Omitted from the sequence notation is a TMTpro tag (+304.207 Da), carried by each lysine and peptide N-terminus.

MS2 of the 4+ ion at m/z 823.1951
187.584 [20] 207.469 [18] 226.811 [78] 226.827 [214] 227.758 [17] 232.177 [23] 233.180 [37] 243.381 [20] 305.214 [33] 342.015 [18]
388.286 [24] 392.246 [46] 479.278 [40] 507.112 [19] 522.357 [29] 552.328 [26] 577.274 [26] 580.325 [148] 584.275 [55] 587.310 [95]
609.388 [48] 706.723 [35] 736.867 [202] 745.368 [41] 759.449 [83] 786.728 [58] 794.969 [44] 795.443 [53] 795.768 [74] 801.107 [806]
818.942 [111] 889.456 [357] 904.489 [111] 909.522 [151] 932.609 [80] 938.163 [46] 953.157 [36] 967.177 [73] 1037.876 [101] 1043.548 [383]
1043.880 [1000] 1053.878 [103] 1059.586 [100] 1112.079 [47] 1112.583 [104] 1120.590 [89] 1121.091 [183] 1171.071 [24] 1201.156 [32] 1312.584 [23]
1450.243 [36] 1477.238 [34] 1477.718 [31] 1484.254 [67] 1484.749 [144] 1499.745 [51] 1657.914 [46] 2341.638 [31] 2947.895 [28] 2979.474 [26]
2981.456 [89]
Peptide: SSTPPDQRPSDQTAPGTSSRPILSAK
Match probability: 0.90
Other contenders: nothing close
Mods: only the fixed ones
Formula: C127[13C]14H235N37[15N]4O48
Precursor mass error: -1.4 ppm
Intensity explained: 39%
Cleavage: one end was not made by the enzyme
Explained peaks:
ion	m/z
cleaved tag	305.214
b1	392.246
b2	479.278
y2	522.357
a3	552.328
b3	580.325
b8^2+	587.310
y3	609.388
b11^2+	736.867
y12^2+	759.449
b20^3+	786.728
y13^2+	794.969
y20^3+	801.107
p-NH3^4+	818.942
b6	889.456
y15^2+	909.522
y6	932.609
b20-NH3^2+	1171.071
y20^2+	1201.156

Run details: Cleavage enzyme: trypsin. Measurements were performed with Orbitrap Fusion Lumos as the instrument.